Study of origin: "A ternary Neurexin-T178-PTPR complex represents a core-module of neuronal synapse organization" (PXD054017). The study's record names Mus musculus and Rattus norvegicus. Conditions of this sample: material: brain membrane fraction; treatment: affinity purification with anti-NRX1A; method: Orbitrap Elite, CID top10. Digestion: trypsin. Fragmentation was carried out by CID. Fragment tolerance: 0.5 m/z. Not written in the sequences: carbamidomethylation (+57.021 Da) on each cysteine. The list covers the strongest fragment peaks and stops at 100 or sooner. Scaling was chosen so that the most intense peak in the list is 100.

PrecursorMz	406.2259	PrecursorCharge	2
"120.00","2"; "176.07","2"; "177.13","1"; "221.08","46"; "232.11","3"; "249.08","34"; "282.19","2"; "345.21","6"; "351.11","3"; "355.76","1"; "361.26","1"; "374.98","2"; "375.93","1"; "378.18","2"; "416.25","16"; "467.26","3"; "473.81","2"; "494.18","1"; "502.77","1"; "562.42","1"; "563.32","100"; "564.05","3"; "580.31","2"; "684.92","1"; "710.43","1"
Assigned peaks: [(221.08, "a2"), (232.11, "y2"), (249.08, "b2"), (282.19, "y5^2"), (345.21, "y3"), (378.18, "b3-H2O"), (416.25, "y4"), (467.26, "b4"), (563.32, "y5"), (580.31, "b5")]
Peptide candidates:
- TFFALGR - 99%
Mods: none | Error: -1.9 ppm | Backbone bonds with an ion: 4 of 6 | Order not shown by the fragments: T1-F2, G6-R7